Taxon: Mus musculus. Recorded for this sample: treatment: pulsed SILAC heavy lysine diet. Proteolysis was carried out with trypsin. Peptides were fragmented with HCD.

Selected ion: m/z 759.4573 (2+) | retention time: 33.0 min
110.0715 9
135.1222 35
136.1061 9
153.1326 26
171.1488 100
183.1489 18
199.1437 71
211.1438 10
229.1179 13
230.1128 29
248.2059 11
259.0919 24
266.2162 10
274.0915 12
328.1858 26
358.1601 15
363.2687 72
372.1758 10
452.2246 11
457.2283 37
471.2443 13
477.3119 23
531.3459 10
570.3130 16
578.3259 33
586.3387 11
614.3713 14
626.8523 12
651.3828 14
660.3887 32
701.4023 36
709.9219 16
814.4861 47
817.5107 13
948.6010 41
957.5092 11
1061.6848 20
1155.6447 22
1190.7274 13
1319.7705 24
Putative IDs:
1. VVEELK[Label:13C(6)]LSHNPLK[Label:13C(6)], very strong
Mods: a heavy SILAC label on K6 and a heavy SILAC label on K13
Chemical formula: C56[13C]12H116N18O20
Error: -1.0 ppm
Intensity explained: 94%
Cleavages seen: 12 of 12
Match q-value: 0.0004
Protein match: Chondroadherin (Chad, O55226)
Species: Mus musculus
Observed mass: 1516.900 Da
Annotated peaks: 110.0715 = imm(H), 135.1222 = y(1)-H2O, 136.1061 = y(1)-NH3, 153.1326 = y(1), 171.1488 = a(2), 183.1489 = internal PL-CO, 199.1437 = b(2), 211.1438 = internal PL, 229.1179 = internal VE, 248.2059 = y(2)-H2O, 259.0919 = internal EE, 266.2162 = y(2), 328.1858 = b(3), 358.1601 = internal VEE, 363.2687 = y(3), 372.1758 = internal EEL, 452.2246 = internal LSHN, 457.2283 = b(4), 471.2443 = internal VEEL, 477.3119 = y(4), 531.3459 = y(9)^2, 570.3130 = b(5), 578.3259 = b(10)^2, 614.3713 = y(5), 626.8523 = b(11)^2, 651.3828 = y(11)-H2O^2, 660.3887 = y(11)^2, 701.4023 = y(6), 709.9219 = y(12)^2, 814.4861 = y(7), 817.5107 = b(7), 948.6010 = y(8), 1061.6848 = y(9), 1155.6447 = b(10), 1190.7274 = y(10), 1319.7705 = y(11)